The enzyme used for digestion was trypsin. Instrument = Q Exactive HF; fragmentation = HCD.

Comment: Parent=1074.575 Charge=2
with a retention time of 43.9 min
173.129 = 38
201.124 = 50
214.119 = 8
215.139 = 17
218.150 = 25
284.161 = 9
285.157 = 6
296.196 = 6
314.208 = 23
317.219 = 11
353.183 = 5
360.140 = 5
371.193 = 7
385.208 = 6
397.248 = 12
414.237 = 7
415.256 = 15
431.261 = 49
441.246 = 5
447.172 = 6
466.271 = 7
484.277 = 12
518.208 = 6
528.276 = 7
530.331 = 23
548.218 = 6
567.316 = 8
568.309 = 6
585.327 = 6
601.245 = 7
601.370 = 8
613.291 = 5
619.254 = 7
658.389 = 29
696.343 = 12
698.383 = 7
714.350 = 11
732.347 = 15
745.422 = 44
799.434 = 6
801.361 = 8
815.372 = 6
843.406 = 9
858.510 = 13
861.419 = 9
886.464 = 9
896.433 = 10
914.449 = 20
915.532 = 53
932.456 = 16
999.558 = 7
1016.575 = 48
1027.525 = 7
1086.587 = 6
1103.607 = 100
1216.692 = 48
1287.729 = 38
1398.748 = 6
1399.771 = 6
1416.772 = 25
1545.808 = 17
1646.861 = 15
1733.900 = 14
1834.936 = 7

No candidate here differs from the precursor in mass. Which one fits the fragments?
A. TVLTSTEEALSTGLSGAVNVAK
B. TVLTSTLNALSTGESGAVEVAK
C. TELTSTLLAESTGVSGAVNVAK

Candidate A, TVLTSTEEALSTGLSGAVNVAK. Count of matched b and y ions: 23 for A, 9 for B and 7 for C.

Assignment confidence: 0.99
Annotated peaks:
173.13  a2
201.12  b2
214.12  internal-VN
215.14  internal-LT
218.15  y2
285.16  internal-AVN
296.20  b3-H2O
314.21  b3
317.22  y3
360.14  internal-TEE
397.25  b4-H2O
414.24  y4-NH3
415.26  b4
431.26  y4
447.17  internal-STEE
484.28  b5-H2O
530.33  y5
585.33  b6-H2O
601.37  y6
658.39  y7
745.42  y8
843.41  b8-H2O
858.51  y9
861.42  b8
914.45  b9-H2O
915.53  y10
932.46  b9
1016.58  y11
1027.53  b10-H2O
1086.59  y12-NH3
1103.61  y12
1216.69  y13
1287.73  y14
1416.77  y15
1545.81  y16
1646.86  y17
1733.90  y18
1834.94  y19